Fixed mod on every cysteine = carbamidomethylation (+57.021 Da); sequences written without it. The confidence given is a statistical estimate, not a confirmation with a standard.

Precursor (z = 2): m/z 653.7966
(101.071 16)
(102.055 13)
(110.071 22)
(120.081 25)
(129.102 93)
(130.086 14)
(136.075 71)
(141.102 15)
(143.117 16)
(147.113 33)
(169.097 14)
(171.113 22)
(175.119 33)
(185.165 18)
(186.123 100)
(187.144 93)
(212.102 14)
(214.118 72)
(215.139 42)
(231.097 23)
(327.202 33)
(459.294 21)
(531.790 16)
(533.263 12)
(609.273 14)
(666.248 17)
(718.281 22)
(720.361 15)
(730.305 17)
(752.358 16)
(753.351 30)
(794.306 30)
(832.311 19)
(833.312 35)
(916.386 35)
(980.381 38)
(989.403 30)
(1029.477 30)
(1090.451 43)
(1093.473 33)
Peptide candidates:
1) NVLWQM[Oxidation]DNDR (prob. 99%)
Modifications: oxidation on M6; Monoisotopic mass: 1305.5772 Da; Precursor error: +1.1 ppm; Matched intensity: 36%; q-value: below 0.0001; Taxon: Nasonia vitripennis; Order taken from the database: N1-V2, M6-D9
Explained peaks:
186.123	a2
214.118	b2
980.381	y7
916.386	y7-CH4SO
1093.473	y8
327.202	b3
175.119	y1
794.306	y6
1029.477	y8-CH4SO
666.248	y5
730.305	y6-CH4SO
101.071	imm. Q

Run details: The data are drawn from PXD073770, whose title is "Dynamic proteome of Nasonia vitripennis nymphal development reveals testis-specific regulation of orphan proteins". Sample organism: Nasonia vitripennis. The protease used was trypsin. Acquisition was done on Q Exactive HF.